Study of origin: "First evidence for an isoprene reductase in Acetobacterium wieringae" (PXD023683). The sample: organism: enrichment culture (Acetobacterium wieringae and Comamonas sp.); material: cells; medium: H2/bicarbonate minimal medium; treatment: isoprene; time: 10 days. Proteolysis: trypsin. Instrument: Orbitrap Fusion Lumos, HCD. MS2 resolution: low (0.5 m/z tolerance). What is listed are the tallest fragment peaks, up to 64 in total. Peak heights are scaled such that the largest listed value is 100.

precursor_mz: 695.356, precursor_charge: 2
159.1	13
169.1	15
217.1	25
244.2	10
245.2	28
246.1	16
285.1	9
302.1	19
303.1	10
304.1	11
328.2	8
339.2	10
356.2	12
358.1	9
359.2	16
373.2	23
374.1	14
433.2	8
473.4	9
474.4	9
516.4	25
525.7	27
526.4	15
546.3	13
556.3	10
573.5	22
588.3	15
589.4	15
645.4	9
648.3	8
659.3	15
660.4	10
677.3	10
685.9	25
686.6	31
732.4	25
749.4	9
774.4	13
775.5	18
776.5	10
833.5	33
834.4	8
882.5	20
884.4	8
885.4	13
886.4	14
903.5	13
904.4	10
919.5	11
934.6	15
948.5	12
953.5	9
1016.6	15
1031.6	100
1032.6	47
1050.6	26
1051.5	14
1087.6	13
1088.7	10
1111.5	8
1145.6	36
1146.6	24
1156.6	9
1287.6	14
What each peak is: 304.1 -> y(2) +ER, 433.2 -> y(3) +E, 546.3 -> y(4) +L, 645.4 -> y(5) +V, 732.4 -> y(6) +S, 833.5 -> y(7) +T, 934.6 -> y(8) +T, 1031.6 -> y(9) +P, 516.4 -> y(9)++, 1145.6 -> y(10) +N, 573.5 -> y(10)++, 245.2 -> b(2) +IM, 359.2 -> b(3) +N, 217.1 -> a(2), 686.6 -> parent-H2O++, 834.4 -> y(7) M+1, 1032.6 -> y(9) M+1, 1146.6 -> y(10) M+1
Hits:
* IMNPTTSVLEER [99%]
Calculated monoisotopic mass: 1388.6970 Da
Share of listed intensity explained: 44%
Cleavages seen: 9 of 11
Order not shown by the fragments: I1-M2, E11-R12